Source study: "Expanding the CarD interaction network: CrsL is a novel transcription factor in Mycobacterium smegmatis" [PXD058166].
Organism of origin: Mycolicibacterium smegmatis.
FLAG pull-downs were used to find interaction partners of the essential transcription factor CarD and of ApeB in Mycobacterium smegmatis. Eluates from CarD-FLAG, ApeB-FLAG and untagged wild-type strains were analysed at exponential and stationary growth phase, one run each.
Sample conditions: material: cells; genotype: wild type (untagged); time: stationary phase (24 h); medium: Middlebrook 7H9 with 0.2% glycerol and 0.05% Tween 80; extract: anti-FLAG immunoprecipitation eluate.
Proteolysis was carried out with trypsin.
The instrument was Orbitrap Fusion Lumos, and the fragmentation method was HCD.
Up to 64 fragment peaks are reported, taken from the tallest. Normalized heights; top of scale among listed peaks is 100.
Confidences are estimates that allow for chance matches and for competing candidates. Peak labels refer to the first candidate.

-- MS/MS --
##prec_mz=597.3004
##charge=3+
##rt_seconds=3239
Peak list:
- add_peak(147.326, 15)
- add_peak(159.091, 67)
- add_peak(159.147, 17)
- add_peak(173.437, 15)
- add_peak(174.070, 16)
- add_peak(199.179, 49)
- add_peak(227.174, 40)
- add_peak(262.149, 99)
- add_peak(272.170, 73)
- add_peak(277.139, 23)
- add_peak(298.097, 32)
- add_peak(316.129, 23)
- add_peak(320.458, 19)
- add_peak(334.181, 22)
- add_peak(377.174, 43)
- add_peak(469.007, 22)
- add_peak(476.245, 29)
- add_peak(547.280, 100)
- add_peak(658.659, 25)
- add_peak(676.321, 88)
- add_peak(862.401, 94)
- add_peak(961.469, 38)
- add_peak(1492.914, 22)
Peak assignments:
y2 262.149
y3 377.174
y4 476.245
y5 547.280
y6 676.321
y7 862.401
y8 961.469
b2 227.174
a2 199.179
int. WE 316.129
Imm-W 159.091
Proposed peptides:
- LIATGGMGQVWEAVDSR: 0.99
Modified residues: none
Elemental formula: C77H124N22O25S
Precursor error: -2.0 ppm
Explained intensity: 69%
Bonds covered: 8 of 16
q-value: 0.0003